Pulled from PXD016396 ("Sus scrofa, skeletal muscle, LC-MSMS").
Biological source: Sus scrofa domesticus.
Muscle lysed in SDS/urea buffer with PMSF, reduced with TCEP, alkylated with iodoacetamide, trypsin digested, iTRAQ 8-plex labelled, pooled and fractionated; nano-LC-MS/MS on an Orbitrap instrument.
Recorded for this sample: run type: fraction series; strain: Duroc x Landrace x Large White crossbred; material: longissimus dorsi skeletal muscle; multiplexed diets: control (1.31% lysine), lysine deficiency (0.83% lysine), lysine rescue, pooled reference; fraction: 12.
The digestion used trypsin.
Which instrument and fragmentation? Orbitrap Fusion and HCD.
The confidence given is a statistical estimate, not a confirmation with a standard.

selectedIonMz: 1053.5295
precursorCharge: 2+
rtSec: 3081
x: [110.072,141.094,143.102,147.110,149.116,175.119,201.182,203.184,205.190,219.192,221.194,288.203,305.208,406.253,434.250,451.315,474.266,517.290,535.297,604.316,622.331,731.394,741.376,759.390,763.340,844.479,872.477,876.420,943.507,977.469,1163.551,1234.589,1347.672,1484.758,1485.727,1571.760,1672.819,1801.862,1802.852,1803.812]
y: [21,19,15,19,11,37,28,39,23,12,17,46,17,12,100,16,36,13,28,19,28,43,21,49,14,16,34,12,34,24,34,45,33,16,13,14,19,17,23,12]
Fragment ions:
m/z 110.072: immonium H
m/z 175.119: y1
m/z 288.203: y2
m/z 406.253: a1
m/z 434.250: b1
m/z 474.266: y4
m/z 517.290: b2-H2O
m/z 535.297: b2
m/z 604.316: b3-H2O
m/z 622.331: b3
m/z 731.394: a4
m/z 741.376: b4-H2O
m/z 759.390: b4
m/z 763.340: y6
m/z 844.479: a5
m/z 872.477: b5
m/z 876.420: y7
m/z 943.507: b6
m/z 977.469: y8
m/z 1163.551: y9
m/z 1234.589: y10
m/z 1347.672: y11
m/z 1485.727: b10-H2O
m/z 1571.760: y13
m/z 1672.819: y14
Best candidate: [iTRAQ8plex]-ETSHLAWTIC[Carbamidomethyl]EGELR
Assignment confidence: 0.99
Modified residues: an iTRAQ 8-plex tag on the N-terminus and carbamidomethylation on C10
Share of listed intensity explained: 72%
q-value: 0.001